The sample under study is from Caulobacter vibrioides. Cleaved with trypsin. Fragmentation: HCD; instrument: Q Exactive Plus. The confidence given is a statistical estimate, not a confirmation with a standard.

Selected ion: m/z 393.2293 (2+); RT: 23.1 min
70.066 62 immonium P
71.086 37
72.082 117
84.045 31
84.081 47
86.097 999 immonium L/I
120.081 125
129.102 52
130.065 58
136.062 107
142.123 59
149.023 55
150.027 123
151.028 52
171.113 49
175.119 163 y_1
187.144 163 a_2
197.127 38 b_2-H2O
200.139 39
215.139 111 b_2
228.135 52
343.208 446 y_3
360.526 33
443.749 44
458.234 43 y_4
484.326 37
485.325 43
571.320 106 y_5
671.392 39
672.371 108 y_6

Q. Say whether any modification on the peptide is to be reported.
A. No, nothing to report.

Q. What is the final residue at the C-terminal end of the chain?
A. R (arginine).

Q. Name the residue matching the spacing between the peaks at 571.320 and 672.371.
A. The separation is 101.051, consistent with threonine (T) at residue mass 101.048.

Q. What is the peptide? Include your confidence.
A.
  LTLDPAR: 0.99

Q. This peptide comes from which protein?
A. Two-component response regulator chvI (chvI, A0A0H3C437), residues 143 to 149.

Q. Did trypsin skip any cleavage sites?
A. Zero missed sites.